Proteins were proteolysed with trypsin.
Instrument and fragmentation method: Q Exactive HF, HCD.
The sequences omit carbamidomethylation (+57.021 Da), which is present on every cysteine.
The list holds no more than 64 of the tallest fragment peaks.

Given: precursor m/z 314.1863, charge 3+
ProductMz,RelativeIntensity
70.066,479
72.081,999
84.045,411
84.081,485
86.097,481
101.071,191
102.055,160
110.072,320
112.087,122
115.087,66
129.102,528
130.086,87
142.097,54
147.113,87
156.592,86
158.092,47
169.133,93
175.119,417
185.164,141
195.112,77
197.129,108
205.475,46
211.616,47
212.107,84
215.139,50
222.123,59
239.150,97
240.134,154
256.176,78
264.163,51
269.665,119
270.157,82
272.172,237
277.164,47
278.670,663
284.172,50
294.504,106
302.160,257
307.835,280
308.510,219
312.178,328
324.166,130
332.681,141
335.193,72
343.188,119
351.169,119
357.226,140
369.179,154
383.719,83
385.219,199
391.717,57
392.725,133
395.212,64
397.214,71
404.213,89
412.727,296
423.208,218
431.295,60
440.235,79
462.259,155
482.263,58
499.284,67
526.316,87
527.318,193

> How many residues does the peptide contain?
7 residues in total.

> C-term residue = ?
Arginine, R.

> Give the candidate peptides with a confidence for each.
1. VREQRPR - 85%

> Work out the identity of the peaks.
[(175.119, "y1+"), (272.172, "y2+"), (278.670, "y4++"), (343.188, "y5++"), (256.176, "b2+"), (385.219, "b3+"), (335.193, "b5++"), (383.719, "b6++"), (158.092, "y1-NH3+"), (270.157, "y4-NH3++"), (412.727, "y6-NH3++"), (239.150, "b2-NH3+"), (357.226, "a3+"), (308.510, "p-NH3+++"), (70.066, "P immonium"), (72.081, "V immonium"), (84.045, "E-H2O immonium"), (101.071, "Q immonium"), (102.055, "E immonium"), (112.087, "R-NH3 immonium")]

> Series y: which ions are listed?
y1, y2, y4 and y5.

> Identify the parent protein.
Ras GTPase-activating protein-binding protein 2 (G3BP2, Q9UN86), residues 291 to 297.